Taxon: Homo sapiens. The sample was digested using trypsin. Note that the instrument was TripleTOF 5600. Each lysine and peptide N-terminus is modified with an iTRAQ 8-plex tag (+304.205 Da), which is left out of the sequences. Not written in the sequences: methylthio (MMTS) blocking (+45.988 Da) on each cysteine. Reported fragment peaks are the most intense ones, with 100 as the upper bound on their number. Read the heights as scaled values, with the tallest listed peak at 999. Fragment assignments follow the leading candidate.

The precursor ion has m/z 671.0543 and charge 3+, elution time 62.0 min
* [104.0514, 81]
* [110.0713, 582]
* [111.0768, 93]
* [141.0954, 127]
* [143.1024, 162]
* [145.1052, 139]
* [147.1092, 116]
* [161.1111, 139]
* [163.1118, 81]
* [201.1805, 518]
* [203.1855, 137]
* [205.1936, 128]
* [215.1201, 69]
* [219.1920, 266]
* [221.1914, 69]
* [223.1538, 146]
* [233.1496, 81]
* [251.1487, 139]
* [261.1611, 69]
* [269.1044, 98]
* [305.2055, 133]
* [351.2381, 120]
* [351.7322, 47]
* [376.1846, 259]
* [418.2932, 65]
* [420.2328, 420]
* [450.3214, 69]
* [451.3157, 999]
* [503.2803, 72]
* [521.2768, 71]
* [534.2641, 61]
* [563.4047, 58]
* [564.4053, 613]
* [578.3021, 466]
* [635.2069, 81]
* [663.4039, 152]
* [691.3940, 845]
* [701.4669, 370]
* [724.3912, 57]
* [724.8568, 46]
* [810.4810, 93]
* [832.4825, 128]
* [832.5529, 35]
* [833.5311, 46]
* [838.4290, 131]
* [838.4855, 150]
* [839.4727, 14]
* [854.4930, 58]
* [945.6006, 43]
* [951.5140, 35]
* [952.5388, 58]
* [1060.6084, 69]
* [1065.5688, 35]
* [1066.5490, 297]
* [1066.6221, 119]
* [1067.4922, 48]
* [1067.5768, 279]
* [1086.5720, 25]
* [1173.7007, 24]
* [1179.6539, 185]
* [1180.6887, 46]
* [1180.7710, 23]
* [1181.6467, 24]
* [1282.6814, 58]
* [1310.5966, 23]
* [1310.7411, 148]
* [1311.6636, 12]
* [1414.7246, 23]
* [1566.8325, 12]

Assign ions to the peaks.
451.3157 is y(1) +K | 564.4053 is y(2) +L | 701.4669 is y(3) +H | 351.2381 is y(3)²⁺ | 945.6006 is y(5) +LM | 1060.6084 is y(6) +D | 1173.7007 is y(7) +L | 420.2328 is b(1) +D | 578.3021 is b(3) +TG | 691.3940 is b(4) +I | 1179.6539 is b(8) | 724.3912 is b(10)²⁺ +MH | 503.2803 is b(2)-H2O | 663.4039 is a(4) | 223.1538 is internal HL-CO | 251.1487 is internal HL | 261.1611 is internal IF | 376.1846 is internal FLD | 104.0514 is Imm-M | 110.0713 is Imm-H

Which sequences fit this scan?
DTGIFLDLMHLK (prob. 99%)